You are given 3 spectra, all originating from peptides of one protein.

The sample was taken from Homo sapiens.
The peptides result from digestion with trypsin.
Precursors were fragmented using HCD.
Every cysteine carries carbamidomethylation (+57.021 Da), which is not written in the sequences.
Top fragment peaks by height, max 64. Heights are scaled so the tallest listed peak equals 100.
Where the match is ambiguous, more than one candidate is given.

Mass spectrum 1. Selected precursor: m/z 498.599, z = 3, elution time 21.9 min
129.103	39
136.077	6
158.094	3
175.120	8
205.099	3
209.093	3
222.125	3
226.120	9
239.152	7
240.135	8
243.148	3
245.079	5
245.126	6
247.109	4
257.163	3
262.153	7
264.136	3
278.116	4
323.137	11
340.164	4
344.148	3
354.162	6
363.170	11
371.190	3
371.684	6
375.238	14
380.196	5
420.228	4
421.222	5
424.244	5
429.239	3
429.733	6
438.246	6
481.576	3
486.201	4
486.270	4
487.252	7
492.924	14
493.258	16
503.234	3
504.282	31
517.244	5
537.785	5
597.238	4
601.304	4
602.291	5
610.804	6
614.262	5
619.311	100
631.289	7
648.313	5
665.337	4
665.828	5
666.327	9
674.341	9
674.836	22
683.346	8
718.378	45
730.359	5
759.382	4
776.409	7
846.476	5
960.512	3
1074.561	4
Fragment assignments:
175.120  y1 +R
262.153  y2 +S
375.238  y3 +I
504.282  y4 +E
619.311  y5 +D
718.378  y6 +V
846.476  y7 +K
960.512  y8 +N
1074.561  y9 +N
537.785  y9^2
683.346  y11^2 +QY
257.163  b2 +KQ
420.228  b3 +Y
648.313  b5 +NN
776.409  b6 +K
438.246  b7^2 +V
158.094  y1-NH3
245.126  y2-NH3
486.270  y4-H2O
487.252  y4-NH3
601.304  y5-H2O
610.804  y10-NH3^2
674.341  y11-H2O^2
674.836  y11-NH3^2
239.152  b2-H2O
240.135  b2-NH3
517.244  b4-NH3
631.289  b5-NH3
759.382  b6-NH3
380.196  b6-NH3^2
429.239  b7-H2O^2
429.733  b7-NH3^2
492.924  precursor-NH3^3
243.148  internal NK
245.079  internal DE
278.116  internal YN
344.148  internal VDE
136.077  imm(Y)
493.258  precursor-NH3^3 isotope
Candidate: KQYNNKVDEISR
Chance of being right: 0.99

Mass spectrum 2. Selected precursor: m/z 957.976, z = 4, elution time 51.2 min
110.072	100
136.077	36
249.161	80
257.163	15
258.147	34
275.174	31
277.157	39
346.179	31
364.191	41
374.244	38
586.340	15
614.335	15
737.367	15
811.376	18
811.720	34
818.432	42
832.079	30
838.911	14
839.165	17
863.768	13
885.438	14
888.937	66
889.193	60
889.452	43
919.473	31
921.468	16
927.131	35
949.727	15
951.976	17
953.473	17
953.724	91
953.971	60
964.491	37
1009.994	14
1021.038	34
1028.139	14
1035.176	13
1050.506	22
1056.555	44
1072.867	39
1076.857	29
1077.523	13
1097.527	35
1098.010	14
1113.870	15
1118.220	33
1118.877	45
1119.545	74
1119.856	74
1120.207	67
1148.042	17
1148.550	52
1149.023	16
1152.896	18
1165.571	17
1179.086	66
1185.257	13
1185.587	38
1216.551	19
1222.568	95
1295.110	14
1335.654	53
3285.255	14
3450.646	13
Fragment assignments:
275.174  y2 +QK
374.244  y3 +V
818.432  y7
919.473  y8 +T
1050.506  y9 +M
1165.571  y10 +D
1222.568  y11 +G
1335.654  y12 +L
1097.527  y19^2
1148.042  y20^2 +T
1216.551  y21^2 +H
811.376  y21^3
1118.220  y30^3
888.937  y32^4 +SI
277.157  b2 +YI
364.191  b3 +S
614.335  b5 +IH
964.491  b17^2
1021.038  b18^2 +L
1056.555  b19^2 +A
1179.086  b21^2 +MN
832.079  b22^3 +H
927.131  b25^3 +LGD
1119.545  b30^3
1185.587  b32^3 +VV
257.163  y2-H2O
258.147  y2-NH3
346.179  b3-H2O
249.161  a2
586.340  a5
953.473  precursor-H2O^4
953.724  precursor-NH3^4
110.072  imm(H)
136.077  imm(Y)
889.193  y32^4 isotope
889.452  y32^4 2nd isotope
953.971  precursor-NH3^4 isotope
Candidate: YISIHNLEASLGVHTYELAMNHLGDMTSEEVVQK
Chance of being right: 0.99

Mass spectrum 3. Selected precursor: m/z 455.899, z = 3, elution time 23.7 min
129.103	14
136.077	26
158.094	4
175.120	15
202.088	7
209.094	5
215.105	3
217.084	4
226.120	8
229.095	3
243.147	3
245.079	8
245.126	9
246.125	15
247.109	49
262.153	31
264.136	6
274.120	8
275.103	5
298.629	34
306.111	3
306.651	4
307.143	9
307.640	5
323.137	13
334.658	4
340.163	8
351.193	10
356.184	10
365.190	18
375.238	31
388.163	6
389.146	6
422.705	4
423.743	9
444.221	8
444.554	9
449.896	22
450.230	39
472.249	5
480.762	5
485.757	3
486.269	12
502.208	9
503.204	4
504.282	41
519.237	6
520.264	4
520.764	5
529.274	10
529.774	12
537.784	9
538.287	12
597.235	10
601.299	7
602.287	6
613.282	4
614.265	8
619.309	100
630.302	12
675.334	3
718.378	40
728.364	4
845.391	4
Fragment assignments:
175.120  y1 +R
262.153  y2 +S
375.238  y3 +I
504.282  y4 +E
619.309  y5 +D
718.378  y6 +V
423.743  y7^2 +K
480.762  y8^2 +N
537.784  y9^2 +N
158.094  y1-NH3
245.126  y2-NH3
486.269  y4-H2O
601.299  y5-H2O
602.287  y5-NH3
472.249  y8-NH3^2
529.274  y9-NH3^2
274.120  b2-H2O
275.103  b2-NH3
388.163  b3-H2O
389.146  b3-NH3
502.208  b4-H2O
630.302  b5-H2O
365.190  b6-H2O^2
845.391  b7-NH3
422.705  b7-H2O^2
264.136  a2
449.896  precursor-H2O^3
215.105  internal VD
217.084  internal DE-CO
229.095  internal NN
243.147  internal NK
245.079  internal DE
136.077  imm(Y)
529.774  y9-NH3^2 isotope
538.287  y9^2 isotope
Candidate: QYNNKVDEISR
Chance of being right: 0.99

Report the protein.
Cathepsin K (CTSK, P43235).

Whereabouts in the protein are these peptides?
KQYNNKVDEISR (35-46), QYNNKVDEISR (36-46), YISIHNLEASLGVHTYELAMNHLGDMTSEEVVQK (56-89).

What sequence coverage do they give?
46/329 residues (14%).